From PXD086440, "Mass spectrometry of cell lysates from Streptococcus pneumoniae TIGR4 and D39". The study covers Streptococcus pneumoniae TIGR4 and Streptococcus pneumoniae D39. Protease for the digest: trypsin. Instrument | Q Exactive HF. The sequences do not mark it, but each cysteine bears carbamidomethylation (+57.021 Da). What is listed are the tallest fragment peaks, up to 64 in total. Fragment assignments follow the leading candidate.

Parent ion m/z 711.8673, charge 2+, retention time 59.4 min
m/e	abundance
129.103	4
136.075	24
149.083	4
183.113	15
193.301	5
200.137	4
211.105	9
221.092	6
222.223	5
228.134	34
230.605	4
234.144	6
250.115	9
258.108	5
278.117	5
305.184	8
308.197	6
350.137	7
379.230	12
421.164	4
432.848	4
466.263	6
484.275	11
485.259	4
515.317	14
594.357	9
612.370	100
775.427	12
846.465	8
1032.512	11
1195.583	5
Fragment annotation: y(1)-18 (129.103), immonium Y (136.075), a(2) (200.137), b(2)-17 (211.105), internal YG (221.092), b(2) (228.134), y(2) (234.144), internal GEA (258.108), y(3) (305.184), internal PPL (308.197), internal PPLA (379.230), internal PPLAS (466.263), y(5) (515.317), y(6)-18 (594.357), y(6) (612.370), y(7) (775.427), y(8) (846.465), y(11) (1195.583)
Matches:
* LNYGEAYPPLASK - 99%
Monoisotopic mass: 1421.7191 Da
Precursor error: +0.7 ppm
Matched intensity: 75%
Cleavages seen: 7 of 12
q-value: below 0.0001
Order not fixed by the main ion series: L1-N2, Y3-E5, P9-L10, S12-K13